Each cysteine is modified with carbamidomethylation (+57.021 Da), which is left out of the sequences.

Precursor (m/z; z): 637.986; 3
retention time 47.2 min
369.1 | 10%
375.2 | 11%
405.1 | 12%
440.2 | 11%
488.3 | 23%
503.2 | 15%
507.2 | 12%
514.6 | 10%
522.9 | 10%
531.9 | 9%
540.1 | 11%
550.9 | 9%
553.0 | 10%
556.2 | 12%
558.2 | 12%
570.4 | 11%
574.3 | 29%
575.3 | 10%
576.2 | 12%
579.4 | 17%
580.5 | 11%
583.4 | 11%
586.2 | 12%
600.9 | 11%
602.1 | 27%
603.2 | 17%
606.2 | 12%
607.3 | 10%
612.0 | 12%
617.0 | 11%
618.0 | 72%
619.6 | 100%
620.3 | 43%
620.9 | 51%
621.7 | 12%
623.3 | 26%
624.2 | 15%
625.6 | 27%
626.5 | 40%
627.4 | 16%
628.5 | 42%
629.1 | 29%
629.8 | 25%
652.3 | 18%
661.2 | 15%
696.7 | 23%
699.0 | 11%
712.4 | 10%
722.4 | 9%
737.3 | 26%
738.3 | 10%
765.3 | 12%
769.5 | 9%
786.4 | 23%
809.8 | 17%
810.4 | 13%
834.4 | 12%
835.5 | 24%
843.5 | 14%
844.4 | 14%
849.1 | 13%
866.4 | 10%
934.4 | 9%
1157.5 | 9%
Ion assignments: y3 (375.2), y4 (503.2), y5 (574.3), y6 (737.3), y7 (866.4), y12²⁺ (712.4), y14²⁺ (835.5), b13²⁺ (769.5), b7-NH3 (844.4), y5+i (575.3), y6+i (738.3)
Plausible peptides: {"ELVFKEDGQEYAQVTR": "99%"}
PTMs: none
Explained intensity: 14%
Bonds covered: 7 of 15
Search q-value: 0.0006
Order taken from the database: E1-L2, V3-F4, K5-Q9, V14-R16

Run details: Proteolytic enzyme: trypsin. For these spectra the fragmentation method was CID. Fragments were measured at unit resolution, so match them within 0.5 m/z.